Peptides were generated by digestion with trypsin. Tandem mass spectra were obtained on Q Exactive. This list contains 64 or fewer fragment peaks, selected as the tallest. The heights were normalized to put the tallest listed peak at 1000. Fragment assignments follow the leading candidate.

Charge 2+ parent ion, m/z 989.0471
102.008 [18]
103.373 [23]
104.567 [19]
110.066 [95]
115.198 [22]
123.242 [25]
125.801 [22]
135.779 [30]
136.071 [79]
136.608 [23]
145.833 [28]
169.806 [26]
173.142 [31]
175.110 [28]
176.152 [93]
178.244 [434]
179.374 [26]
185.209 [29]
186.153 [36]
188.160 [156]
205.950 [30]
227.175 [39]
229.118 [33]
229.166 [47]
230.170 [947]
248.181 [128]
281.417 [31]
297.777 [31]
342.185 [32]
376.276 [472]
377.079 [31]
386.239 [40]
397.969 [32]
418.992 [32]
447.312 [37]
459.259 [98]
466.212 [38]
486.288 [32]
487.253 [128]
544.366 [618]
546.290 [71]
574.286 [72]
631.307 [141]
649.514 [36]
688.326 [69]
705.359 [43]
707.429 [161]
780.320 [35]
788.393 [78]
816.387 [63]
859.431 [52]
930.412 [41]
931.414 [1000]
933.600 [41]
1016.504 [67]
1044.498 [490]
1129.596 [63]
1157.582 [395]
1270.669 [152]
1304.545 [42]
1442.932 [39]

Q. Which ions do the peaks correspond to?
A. y(1) at 376.28 | y(2) at 447.31 | y(3) at 544.37 | y(4) at 707.43 | y(6) at 933.60 | b(2) at 487.25 | b(3) at 574.29 | b(4) at 631.31 | b(5) at 688.33 | b(6) at 816.39 | b(7) at 931.41 | b(8) at 1044.50 | b(9) at 1157.58 | b(10) at 1270.67 | a(2) at 459.26 | a(3) at 546.29 | a(6) at 788.39 | a(8) at 1016.50 | internal LL at 227.18 | internal DL at 229.12 | cleaved tag at 230.17

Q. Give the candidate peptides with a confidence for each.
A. (+229.16)-PC(+57.02)SGGQDLLLYPAK(+229.16)
Posterior probability: 99%

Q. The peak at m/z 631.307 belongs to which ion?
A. m/z 631.307 is labelled b(4), which refers to the first 4 residues (PCSG), charge 1+.